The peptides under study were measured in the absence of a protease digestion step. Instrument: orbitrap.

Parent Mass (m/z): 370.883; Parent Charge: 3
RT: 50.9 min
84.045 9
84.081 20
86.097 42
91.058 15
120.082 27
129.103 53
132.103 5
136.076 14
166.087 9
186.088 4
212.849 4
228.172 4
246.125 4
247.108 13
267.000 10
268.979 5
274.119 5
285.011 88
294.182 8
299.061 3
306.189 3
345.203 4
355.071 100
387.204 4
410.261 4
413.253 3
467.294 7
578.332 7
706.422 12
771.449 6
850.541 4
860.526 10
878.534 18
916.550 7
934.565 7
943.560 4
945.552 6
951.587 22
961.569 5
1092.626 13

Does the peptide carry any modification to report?
Nope.

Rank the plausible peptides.
QYLKGQVKF
Probability: 99%
Alternatives: n/a

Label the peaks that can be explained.
84.045 (Q-NH3 immonium), 84.081 (K-NH3 immonium), 86.097 (L/I immonium), 120.082 (F immonium), 136.076 (Y immonium), 166.087 (y1), 274.119 (b2-H2O), 294.182 (y2), 345.203 (y6-NH3++), 387.204 (b3-H2O), 410.261 (y7++), 413.253 (internal-KGQV), 578.332 (y5), 706.422 (y6), 945.552 (b8)

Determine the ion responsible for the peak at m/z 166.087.
At m/z 166.087: y1, corresponding to the last residue (F), charge 1+.

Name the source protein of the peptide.
THO complex subunit 1 (THOC1, Q96FV9), residues 330 to 338.